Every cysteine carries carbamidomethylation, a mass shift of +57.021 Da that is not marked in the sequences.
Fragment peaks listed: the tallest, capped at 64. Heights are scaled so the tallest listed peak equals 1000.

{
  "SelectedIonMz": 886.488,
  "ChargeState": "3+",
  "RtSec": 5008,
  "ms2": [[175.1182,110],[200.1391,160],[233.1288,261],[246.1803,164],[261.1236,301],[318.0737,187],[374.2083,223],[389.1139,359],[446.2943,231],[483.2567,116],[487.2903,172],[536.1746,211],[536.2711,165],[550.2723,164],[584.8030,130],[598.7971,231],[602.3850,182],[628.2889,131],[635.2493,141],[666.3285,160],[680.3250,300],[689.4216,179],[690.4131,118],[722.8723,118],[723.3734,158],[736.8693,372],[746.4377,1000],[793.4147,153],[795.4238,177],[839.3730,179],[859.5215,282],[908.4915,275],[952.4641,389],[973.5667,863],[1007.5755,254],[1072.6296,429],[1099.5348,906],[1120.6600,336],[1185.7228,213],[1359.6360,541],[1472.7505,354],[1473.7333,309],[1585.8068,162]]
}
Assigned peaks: {"233.13": "internal PY-CO", "246.18": "y_2", "261.12": "internal PY", "374.21": "internal PYL", "446.29": "y_4", "487.29": "y_10^2", "550.27": "b_9^2", "598.80": "b_10^2", "602.39": "y_6", "628.29": "b_5", "680.33": "b_11^2", "689.42": "y_7", "736.87": "b_12^2", "746.44": "y_8", "793.41": "b_13^2", "839.37": "b_7", "859.52": "y_9", "952.46": "b_8", "973.57": "y_10", "1072.63": "y_11", "1099.53": "b_9", "1185.72": "y_12", "1359.64": "b_11", "1472.75": "b_12", "1585.81": "b_13"}
Best match: FQTNHPNIFPYLLVNIGSGVSIVK
Match probability: 0.99
Alternatives: none
Formula: C125H193N31O33; Calculated monoisotopic mass: 2656.4377 Da; Matched intensity: 71%; Cleavages seen: 15 of 23; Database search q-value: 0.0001; Protein's organism: Mus musculus; Order not fixed by the main ion series: F1-H5, P6-N7, G19-V20, S21-I22, V23-K24

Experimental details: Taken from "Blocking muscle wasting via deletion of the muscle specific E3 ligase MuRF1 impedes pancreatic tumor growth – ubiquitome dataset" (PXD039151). The sample comes from Mus musculus. Experimental condition: material: tibialis anterior muscle (pooled); extract: diGly (K-ε-GG) ubiquitin remnant peptide enrichment. Digestion enzyme: trypsin. The instrument in this experiment was Orbitrap Fusion Lumos; ions were fragmented by HCD.